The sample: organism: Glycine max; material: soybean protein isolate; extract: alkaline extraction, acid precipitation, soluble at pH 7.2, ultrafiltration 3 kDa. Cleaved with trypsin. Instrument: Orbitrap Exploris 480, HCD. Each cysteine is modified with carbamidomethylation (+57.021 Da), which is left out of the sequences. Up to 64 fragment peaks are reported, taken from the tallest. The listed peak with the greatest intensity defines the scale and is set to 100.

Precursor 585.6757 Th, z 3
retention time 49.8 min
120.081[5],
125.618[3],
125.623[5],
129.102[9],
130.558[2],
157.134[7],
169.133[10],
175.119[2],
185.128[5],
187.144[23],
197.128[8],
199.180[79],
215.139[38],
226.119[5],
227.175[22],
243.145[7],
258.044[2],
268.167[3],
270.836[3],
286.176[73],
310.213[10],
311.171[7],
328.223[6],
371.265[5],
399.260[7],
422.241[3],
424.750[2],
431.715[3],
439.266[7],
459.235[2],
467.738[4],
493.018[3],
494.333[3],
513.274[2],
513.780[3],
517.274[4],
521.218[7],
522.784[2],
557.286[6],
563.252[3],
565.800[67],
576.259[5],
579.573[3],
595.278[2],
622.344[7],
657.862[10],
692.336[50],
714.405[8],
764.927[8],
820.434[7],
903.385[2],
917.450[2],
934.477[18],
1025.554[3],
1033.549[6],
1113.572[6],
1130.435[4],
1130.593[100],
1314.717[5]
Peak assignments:
- 120.081: Imm-F
- 157.134: int LA-CO
- 169.133: int PV-CO
- 185.128: int LA
- 187.144: int IT-CO
- 197.128: int PV
- 199.180: a2
- 215.139: int IT
- 227.175: b2
- 243.145: int NK
- 268.167: int TLA-H2O
- 286.176: int TLA
- 310.213: b3-H2O
- 311.171: int PVN
- 328.223: b3
- 399.260: int ITLA
- 439.266: int PVNK
- 467.738: y8^2
- 494.333: b5-H2O
- 517.274: y9^2
- 557.286: y10-NH3^2
- 565.800: y10^2
- 595.278: y5
- 622.344: y11^2
- 657.862: y12^2
- 692.336: y6
- 714.405: y13^2
- 764.927: y14^2
- 820.434: y7
- 917.450: y8-NH3
- 934.477: y8
- 1033.549: y9
- 1113.572: y10-NH3
- 1130.593: y10
- 1314.717: y12
Sequence: LITLAIPVNKPGRFES, probability 0.99
Modifications: none
Monoisotopic mass: 1754.0091 Da
Precursor mass error: -2.2 ppm
Share of listed intensity explained: 88%
Precursor neutral mass: 1754.005 Da
Peptide ends: one end was not made by the enzyme
Residues whose order the peaks leave open: G12-S16